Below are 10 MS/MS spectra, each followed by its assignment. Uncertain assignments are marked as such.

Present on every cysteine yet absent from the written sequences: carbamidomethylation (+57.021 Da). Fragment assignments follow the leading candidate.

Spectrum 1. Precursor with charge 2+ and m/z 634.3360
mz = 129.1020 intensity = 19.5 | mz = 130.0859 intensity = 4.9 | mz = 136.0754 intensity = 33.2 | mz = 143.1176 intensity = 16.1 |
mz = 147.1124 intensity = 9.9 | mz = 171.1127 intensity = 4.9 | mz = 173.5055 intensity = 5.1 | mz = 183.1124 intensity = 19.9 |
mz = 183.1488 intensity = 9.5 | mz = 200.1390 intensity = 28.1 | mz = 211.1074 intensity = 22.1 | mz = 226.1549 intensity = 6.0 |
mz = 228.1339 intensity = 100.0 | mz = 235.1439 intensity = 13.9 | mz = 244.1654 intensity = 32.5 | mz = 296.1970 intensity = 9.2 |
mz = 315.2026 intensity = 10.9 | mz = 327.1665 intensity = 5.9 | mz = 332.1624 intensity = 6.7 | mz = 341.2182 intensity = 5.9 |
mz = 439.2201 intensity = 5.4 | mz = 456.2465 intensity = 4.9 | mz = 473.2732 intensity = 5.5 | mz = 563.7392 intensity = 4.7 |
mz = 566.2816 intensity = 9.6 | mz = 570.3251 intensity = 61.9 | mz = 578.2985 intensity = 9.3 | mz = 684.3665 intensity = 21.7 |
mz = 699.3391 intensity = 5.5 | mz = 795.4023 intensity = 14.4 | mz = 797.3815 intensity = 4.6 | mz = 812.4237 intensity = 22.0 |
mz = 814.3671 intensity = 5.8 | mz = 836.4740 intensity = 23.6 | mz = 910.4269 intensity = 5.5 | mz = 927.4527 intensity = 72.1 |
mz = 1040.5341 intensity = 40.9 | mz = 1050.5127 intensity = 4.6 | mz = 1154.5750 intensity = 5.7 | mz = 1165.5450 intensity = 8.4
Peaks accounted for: 200.14 = a2; 211.11 = b2-17; 228.13 = b2; 341.22 = b3; 439.22 = b4-17; 456.25 = b4; 699.34 = y5; 795.40 = y6-17; 812.42 = y6; 1040.53 = y8
Assignment: NLIDLDDQRR(+10.01)
Chance of being right: 0.99
Mass error: +1.5 ppm
Bonds covered: 4 of 9
Precursor neutral mass: 1266.657 Da

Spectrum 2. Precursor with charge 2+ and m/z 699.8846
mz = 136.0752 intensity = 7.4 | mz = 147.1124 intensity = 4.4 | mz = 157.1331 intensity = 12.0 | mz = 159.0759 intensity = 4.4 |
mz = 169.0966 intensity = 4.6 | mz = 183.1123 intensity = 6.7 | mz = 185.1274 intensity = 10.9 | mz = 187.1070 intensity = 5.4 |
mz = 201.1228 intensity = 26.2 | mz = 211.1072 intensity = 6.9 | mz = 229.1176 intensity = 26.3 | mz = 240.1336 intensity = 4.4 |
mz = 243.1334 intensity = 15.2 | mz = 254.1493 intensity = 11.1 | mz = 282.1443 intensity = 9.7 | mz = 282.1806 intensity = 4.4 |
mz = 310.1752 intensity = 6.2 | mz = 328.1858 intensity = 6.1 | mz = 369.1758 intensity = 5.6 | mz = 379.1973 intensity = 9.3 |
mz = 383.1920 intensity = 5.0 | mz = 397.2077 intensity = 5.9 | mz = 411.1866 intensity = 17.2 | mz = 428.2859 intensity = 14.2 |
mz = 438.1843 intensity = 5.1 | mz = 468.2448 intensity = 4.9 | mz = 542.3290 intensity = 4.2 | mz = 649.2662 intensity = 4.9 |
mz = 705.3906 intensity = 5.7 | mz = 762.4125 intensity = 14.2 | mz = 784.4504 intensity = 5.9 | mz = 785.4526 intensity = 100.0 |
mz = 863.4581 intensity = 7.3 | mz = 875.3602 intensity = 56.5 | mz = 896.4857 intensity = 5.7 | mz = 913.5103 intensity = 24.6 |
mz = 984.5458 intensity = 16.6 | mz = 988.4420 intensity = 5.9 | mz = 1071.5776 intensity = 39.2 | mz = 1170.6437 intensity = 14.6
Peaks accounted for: 159.08 = int(SA); 169.10 = int(PA); 185.13 = y1; 187.11 = int(VS); 201.12 = a2; 211.11 = b2-18; 229.12 = b2; 310.18 = b3-18; 328.19 = b3; 397.21 = b4-18; 468.24 = b5-18; 785.45 = y7; 896.49 = y8-17; 913.51 = y8; 984.55 = y9; 1071.58 = y10; 1170.64 = y11
Assignment: EVVSAQPATFLAR(+10.01)
Chance of being right: 0.99
Mass error: +0.3 ppm
Bonds covered: 6 of 12
Precursor neutral mass: 1397.755 Da

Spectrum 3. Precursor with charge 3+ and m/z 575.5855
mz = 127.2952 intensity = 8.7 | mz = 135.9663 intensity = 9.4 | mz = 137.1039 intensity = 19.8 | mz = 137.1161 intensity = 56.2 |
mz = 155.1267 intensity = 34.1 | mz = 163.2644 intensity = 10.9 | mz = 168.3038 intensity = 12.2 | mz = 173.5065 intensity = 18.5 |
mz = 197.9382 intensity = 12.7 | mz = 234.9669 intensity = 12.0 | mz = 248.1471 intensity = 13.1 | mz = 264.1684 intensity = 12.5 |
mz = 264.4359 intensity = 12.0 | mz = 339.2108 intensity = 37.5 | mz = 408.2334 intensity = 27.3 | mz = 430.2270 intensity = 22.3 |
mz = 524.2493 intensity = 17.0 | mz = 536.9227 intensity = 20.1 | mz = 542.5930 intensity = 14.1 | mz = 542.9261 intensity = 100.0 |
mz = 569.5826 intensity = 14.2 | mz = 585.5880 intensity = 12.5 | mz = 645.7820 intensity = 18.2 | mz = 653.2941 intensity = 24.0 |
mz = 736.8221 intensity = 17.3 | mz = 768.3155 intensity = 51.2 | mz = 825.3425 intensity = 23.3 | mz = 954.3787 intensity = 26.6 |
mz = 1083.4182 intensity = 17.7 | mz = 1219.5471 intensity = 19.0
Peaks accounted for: 137.12 = y1-18; 155.13 = y1; 264.17 = b2; 339.21 = y3; 408.23 = y4-98; 430.23 = y8-98^2; 524.25 = b4; 542.93 = prec-98^3; 569.58 = prec-18^3; 653.29 = b5; 736.82 = b13-98^2; 768.32 = b6; 825.34 = b7; 954.38 = b8; 1083.42 = b9; 1219.55 = b10
Assignment: R(+10.01)PMEEDGEEK(+8.01)S(+79.97)PSK(+8.01)
Chance of being right: 0.98
Mass error: +0.7 ppm
Bonds covered: 10 of 13
Precursor neutral mass: 1723.735 Da

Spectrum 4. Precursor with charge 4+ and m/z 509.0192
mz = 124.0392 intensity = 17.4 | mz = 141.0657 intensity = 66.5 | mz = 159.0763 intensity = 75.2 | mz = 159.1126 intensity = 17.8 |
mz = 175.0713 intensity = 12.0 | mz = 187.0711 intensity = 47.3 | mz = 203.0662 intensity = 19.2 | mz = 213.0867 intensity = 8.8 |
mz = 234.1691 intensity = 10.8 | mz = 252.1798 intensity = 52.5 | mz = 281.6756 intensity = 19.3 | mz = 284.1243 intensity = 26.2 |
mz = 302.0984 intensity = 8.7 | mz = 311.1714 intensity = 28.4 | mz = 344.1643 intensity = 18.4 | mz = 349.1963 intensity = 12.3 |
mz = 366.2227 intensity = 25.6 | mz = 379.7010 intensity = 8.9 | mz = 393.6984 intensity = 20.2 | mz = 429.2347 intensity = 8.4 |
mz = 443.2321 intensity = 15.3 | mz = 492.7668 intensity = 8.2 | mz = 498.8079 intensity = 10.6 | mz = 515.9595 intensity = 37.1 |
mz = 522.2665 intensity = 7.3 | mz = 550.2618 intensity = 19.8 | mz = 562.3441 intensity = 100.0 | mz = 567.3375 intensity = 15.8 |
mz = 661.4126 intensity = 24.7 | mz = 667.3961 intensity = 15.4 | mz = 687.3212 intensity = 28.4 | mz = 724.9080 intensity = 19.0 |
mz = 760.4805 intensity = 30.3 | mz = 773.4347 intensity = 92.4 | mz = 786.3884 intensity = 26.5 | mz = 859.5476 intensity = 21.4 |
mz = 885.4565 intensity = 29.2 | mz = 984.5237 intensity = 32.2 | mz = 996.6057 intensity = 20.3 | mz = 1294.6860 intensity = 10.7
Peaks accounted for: 159.08 = a2; 175.07 = int(DS-28); 187.07 = b2; 203.07 = int(DS); 213.09 = int(PD); 234.17 = y2-18; 252.18 = y2; 281.68 = y5^2; 302.10 = b3; 311.17 = int(PVN); 349.20 = y3-17; 366.22 = y3; 498.81 = y9^2; 515.96 = y14^3; 550.26 = int(PDTVH); 562.34 = y5; 567.34 = y10^2; 661.41 = y6; 667.40 = y12^2; 687.32 = int(PDTVHH); 724.91 = y13^2; 760.48 = y7; 773.43 = y14^2; 859.55 = y8; 996.61 = y9
Assignment: GEDSVPDTVHHVVVPVNPK(+8.01)
Chance of being right: 0.99
Mass error: +0.4 ppm
Bonds covered: 13 of 18
Precursor neutral mass: 2032.048 Da

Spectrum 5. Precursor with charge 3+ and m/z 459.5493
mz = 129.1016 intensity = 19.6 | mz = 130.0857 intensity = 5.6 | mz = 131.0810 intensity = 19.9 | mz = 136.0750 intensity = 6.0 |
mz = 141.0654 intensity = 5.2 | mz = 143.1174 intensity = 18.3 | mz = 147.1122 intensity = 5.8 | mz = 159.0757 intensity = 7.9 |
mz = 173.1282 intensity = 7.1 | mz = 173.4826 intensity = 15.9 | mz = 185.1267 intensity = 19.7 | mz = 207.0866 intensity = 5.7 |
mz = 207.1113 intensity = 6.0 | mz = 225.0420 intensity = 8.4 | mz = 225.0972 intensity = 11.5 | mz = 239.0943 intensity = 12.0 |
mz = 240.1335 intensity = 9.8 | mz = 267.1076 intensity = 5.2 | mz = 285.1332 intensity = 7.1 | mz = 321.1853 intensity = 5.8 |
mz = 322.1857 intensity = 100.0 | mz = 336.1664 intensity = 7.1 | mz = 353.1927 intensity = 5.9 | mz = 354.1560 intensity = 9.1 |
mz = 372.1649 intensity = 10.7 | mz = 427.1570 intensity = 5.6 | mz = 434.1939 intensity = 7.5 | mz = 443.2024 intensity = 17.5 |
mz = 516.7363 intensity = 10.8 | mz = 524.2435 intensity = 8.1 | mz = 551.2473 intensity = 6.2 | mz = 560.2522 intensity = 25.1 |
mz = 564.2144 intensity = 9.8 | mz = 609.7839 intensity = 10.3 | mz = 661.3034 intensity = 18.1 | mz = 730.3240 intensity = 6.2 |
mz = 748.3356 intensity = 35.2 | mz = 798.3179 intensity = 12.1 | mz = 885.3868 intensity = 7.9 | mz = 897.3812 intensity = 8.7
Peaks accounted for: 131.08 = a2; 141.07 = b2-18; 159.08 = b2; 185.13 = y1; 207.09 = int(HS-18); 225.10 = int(HS); 240.13 = b3-18; 285.13 = int(FH); 322.19 = y2; 354.16 = int(SFH-18); 372.16 = int(SFH); 427.16 = int(SHSD); 434.19 = y7-18^2; 443.20 = y7^2; 516.74 = y8^2; 524.24 = y4; 551.25 = y9-18^2; 560.25 = y9^2; 609.78 = y10^2; 661.30 = y5; 730.32 = y6-18; 748.34 = y6; 885.39 = y7
Assignment: GTVSFHSHSDHR(+10.01)
Chance of being right: 0.99
Mass error: +0.3 ppm
Bonds covered: 9 of 11
Precursor neutral mass: 1375.626 Da

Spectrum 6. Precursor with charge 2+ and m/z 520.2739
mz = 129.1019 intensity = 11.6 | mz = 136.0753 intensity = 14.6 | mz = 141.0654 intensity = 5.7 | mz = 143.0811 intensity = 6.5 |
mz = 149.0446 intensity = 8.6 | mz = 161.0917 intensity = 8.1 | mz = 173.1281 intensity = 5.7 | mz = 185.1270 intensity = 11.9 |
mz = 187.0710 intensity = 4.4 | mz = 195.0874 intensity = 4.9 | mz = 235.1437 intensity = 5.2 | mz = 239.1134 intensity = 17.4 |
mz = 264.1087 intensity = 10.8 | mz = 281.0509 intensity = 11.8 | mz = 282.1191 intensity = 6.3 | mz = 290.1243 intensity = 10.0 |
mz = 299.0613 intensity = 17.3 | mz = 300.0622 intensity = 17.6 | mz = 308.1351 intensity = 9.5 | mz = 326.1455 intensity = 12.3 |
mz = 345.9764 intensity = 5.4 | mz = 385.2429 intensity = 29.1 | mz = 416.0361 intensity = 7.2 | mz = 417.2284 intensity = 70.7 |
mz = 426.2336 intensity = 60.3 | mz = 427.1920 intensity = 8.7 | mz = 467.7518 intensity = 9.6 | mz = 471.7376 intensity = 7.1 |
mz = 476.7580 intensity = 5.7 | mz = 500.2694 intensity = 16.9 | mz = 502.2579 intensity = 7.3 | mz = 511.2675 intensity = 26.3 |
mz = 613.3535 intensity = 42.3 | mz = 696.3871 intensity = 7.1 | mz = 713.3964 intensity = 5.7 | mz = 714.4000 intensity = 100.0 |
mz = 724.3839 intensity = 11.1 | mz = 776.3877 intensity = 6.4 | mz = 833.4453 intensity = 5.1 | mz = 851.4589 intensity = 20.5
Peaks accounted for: 161.09 = a2; 185.13 = y1; 239.11 = int(TH); 308.14 = b3-18; 326.15 = b3; 385.24 = y3; 417.23 = y7-18^2; 426.23 = y7^2; 427.19 = b4; 467.75 = y8-18^2; 476.76 = y8^2; 500.27 = y4; 511.27 = prec-18^2; 613.35 = y5; 696.39 = y6-18; 714.40 = y6; 833.45 = y7-18; 851.46 = y7
Assignment: STHTLDLSR(+10.01)
Chance of being right: 0.99
Mass error: -0.1 ppm
Bonds covered: 7 of 8
Precursor neutral mass: 1038.533 Da

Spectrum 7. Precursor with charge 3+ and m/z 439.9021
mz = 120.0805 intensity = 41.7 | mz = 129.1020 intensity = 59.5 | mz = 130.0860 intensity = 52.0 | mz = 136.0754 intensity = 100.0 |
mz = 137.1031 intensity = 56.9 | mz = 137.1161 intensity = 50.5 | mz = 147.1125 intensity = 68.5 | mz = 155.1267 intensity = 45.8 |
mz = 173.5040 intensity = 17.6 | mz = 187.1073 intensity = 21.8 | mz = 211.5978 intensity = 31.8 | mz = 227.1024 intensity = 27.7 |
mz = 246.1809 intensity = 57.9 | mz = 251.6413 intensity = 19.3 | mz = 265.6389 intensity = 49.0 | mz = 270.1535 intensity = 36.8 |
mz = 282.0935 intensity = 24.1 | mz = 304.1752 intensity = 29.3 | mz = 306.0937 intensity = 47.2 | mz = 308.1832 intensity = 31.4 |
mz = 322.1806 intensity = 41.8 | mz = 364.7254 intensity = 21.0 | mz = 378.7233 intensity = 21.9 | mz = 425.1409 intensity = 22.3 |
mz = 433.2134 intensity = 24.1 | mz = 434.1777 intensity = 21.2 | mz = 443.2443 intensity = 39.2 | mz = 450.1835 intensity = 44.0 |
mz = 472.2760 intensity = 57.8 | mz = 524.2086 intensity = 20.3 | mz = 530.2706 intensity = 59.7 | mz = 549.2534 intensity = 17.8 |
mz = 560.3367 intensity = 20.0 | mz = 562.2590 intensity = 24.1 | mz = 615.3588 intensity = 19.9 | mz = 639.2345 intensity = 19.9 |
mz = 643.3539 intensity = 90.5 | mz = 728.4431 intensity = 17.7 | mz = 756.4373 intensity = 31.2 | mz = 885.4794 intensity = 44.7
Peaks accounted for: 136.08 = Y immonium; 137.12 = y1-18; 155.13 = y1; 227.10 = int(PE); 265.64 = b4^2; 270.15 = y2; 304.18 = b2; 322.18 = b5^2; 378.72 = b6^2; 433.21 = y3; 443.24 = b7^2; 530.27 = b4; 562.26 = y4; 615.36 = a5; 643.35 = b5; 728.44 = a6; 756.44 = b6; 885.48 = b7
Assignment: HR(+10.01)PELIEYDK(+8.01)
Chance of being right: 0.99
Mass error: +0.1 ppm
Bonds covered: 7 of 9
Precursor neutral mass: 1316.684 Da

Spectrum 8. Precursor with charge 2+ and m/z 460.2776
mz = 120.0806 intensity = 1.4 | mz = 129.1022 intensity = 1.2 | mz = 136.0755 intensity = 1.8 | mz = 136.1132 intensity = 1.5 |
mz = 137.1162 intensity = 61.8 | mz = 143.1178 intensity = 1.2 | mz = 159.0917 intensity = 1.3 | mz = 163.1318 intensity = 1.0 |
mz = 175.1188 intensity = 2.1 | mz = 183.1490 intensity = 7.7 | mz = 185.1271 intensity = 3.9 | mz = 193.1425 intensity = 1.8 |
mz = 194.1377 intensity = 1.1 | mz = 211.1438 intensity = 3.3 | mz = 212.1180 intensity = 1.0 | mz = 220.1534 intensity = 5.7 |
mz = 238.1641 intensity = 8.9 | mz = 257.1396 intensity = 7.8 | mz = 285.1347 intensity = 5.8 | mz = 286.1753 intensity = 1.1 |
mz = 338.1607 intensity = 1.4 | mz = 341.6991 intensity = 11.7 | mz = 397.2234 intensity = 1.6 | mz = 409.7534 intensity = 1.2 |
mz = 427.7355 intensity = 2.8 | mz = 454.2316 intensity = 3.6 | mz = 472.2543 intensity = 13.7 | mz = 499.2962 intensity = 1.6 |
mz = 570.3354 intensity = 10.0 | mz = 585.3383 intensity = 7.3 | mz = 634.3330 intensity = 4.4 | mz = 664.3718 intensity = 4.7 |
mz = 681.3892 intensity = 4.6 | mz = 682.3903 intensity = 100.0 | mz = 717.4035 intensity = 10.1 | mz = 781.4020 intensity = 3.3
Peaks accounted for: 159.09 = W immonium; 183.15 = int(PI-28); 185.13 = y1; 211.14 = int(PI); 220.15 = b2-18; 238.16 = b2; 286.18 = y2; 341.70 = y5^2; 397.22 = int(PIW); 409.75 = y6^2; 472.25 = y3; 585.34 = y4; 682.39 = y5
Assignment: TK(+8.01)PIWTR(+10.01)
Chance of being right: 0.99
Mass error: +0.0 ppm
Bonds covered: 6 of 6
Precursor neutral mass: 918.541 Da

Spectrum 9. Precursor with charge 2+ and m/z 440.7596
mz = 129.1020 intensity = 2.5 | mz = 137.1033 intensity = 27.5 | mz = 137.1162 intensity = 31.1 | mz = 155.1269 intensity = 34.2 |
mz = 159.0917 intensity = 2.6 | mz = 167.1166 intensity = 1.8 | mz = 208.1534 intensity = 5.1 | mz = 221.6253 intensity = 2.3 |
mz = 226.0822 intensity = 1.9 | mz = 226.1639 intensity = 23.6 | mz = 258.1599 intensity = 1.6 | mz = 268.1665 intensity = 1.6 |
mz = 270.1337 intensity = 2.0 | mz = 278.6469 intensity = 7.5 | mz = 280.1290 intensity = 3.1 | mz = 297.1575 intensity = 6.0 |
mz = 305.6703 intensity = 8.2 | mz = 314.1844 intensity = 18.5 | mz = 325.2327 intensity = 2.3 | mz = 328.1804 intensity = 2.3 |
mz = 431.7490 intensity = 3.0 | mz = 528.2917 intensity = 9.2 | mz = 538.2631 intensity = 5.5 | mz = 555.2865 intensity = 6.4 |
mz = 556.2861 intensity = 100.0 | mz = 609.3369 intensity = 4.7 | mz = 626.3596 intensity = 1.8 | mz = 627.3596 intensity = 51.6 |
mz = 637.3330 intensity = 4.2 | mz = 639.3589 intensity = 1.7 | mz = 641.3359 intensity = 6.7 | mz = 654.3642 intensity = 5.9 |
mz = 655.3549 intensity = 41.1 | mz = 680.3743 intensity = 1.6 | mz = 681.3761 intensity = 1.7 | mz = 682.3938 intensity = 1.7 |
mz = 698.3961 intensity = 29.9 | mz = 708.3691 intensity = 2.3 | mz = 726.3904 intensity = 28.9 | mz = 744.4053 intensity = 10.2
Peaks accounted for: 137.12 = y1-18; 155.13 = y1; 208.15 = y2-18; 226.16 = y2; 270.13 = b4-17^2; 278.65 = b4^2; 297.16 = b2-17; 314.18 = b2; 325.23 = y3; 328.18 = b5^2; 431.75 = prec-18^2; 528.29 = a4; 556.29 = b4; 627.36 = a5; 655.35 = b5; 698.40 = a6; 726.39 = b6
Assignment: R(+10.01)FQNVAK(+8.01)
Chance of being right: 0.99
Mass error: +0.1 ppm
Bonds covered: 4 of 6
Precursor neutral mass: 879.505 Da

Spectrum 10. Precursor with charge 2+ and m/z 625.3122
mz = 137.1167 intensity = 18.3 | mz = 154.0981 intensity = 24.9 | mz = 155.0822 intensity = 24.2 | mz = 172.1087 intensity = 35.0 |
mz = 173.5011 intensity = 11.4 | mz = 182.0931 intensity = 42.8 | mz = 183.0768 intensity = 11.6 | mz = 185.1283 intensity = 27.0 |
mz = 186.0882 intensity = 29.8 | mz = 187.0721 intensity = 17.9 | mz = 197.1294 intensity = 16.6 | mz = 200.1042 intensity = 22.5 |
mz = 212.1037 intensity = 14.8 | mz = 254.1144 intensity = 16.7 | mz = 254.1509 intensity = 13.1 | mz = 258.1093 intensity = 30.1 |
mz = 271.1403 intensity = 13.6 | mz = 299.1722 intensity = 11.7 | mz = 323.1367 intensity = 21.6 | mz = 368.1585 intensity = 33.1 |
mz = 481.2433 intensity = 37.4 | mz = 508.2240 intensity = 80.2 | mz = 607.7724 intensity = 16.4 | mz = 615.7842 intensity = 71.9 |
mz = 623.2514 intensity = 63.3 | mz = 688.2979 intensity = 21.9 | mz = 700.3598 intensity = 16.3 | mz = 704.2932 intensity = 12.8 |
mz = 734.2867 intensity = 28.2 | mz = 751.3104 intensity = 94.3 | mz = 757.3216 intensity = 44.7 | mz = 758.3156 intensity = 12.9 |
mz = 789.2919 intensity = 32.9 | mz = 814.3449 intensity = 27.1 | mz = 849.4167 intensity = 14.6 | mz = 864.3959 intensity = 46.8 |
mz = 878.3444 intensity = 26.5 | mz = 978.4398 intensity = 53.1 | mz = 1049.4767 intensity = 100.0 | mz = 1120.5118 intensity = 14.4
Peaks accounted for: none
Assignment: no confident match
Precursor neutral mass: 1248.610 Da

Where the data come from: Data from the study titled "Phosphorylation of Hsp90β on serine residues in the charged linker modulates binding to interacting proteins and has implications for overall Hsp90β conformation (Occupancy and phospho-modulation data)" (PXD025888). The origin of the sample is Homo sapiens. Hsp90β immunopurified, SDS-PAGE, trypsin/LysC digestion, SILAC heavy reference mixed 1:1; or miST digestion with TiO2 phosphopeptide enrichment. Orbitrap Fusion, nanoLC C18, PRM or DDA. Data were collected on Orbitrap Fusion.